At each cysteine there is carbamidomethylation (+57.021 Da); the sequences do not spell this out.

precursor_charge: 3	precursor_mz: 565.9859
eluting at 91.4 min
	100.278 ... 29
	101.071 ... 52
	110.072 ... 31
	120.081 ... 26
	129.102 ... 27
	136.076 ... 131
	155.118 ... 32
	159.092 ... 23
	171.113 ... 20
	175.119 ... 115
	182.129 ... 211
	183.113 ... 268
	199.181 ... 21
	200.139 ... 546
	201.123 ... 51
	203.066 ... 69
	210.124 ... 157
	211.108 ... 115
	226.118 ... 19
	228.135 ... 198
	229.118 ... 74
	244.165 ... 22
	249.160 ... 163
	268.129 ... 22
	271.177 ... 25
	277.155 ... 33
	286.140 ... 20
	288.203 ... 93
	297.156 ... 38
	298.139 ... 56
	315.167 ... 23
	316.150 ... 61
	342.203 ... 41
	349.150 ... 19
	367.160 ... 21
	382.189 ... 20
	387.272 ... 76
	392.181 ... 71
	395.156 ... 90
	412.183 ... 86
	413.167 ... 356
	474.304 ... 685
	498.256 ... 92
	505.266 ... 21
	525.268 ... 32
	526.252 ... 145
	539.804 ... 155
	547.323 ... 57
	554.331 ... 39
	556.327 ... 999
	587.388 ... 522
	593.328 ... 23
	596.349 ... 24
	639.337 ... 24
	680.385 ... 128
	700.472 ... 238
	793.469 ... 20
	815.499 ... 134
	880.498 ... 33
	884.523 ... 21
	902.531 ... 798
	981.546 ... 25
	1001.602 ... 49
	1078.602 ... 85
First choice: YIDLLPTSLPHAVTR (prob. 0.90)
Mods: none
Error: +0.2 ppm
Bonds covered: 9 of 14
Peak identities: 110.072: imm H; 136.076: imm Y; 175.119: y1; 249.160: a2; 277.155: b2; 392.181: b3; 505.266: b4; 539.804: y10²⁺; 596.349: y11²⁺; 680.385: y6; 793.469: y7; 880.498: y8; 981.546: y9; 1078.602: y10
Likely interfering peptide: QVSDLISVLR [z=2] - 228.135: b2; 288.203: y2; 315.167: b3; 387.272: y3; 474.304: y4; 587.388: y5; 700.472: y6; 815.499: y7; 902.531: y8; 1001.602: y9

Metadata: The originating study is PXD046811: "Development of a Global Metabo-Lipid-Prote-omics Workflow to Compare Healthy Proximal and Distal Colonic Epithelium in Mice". Sample source (organism): Mus musculus. Sample conditions: genotype: wild type; health: healthy. Digest: trypsin. Fragmentation: HCD; instrument: Q Exactive HF-X.